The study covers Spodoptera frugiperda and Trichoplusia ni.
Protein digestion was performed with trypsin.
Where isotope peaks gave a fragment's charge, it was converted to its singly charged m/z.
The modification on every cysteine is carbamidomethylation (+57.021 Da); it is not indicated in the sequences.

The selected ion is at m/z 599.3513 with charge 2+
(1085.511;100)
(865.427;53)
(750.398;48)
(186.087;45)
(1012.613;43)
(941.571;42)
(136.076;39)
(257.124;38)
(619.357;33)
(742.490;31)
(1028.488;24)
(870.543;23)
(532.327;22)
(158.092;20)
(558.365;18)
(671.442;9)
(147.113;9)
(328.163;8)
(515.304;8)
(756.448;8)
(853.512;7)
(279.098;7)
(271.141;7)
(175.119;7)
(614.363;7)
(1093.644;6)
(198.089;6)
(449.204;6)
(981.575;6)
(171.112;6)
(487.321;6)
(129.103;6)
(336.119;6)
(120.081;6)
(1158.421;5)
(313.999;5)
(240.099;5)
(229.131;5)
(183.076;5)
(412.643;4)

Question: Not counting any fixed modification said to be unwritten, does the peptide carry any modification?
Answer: No, nothing to report.

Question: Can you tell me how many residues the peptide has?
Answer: 12 amino acid residues.

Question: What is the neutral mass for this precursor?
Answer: (m/z − 1.00728) × 2 = 1196.688 Da.

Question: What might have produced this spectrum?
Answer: NAAAQAIANIIK
Confidence in the match: 0.99

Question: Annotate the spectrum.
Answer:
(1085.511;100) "none"
(865.427;53) "none"
(750.398;48) "none"
(186.087;45) "b2"
(1012.613;43) "y10"
(941.571;42) "y9"
(136.076;39) "none"
(257.124;38) "b3"
(619.357;33) "none"
(742.490;31) "y7"
(1028.488;24) "none"
(870.543;23) "y8"
(532.327;22) "none"
(158.092;20) "a2"
(558.365;18) "y5"
(671.442;9) "y6"
(147.113;9) "y1"
(328.163;8) "b4"
(515.304;8) "none"
(756.448;8) "none"
(853.512;7) "y8-NH3"
(279.098;7) "none"
(271.141;7) "internal AAQ"
(175.119;7) "none"
(614.363;7) "none"
(1093.644;6) "none"
(198.089;6) "none"
(449.204;6) "none"
(981.575;6) "none"
(171.112;6) "none"
(487.321;6) "y4"
(129.103;6) "y1-H2O"
(336.119;6) "none"
(120.081;6) "none"
(1158.421;5) "none"
(313.999;5) "none"
(240.099;5) "b3-NH3"
(229.131;5) "a3"
(183.076;5) "none"
(412.643;4) "none"

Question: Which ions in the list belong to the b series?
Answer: b2, b3 and b4.

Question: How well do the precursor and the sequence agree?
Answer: Taking 599.3511 as the calculated m/z, the error equals +0.3 ppm.

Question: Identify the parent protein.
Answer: Uncharacterized protein LOC113494697 (LOC113494697, A0A7E5VL53, Trichoplusia ni), residues 888 to 899.

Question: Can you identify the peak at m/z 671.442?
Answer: m/z: 671.442 | Ion: y6 | Description: the last 6 residues (IANIIK), charge 1+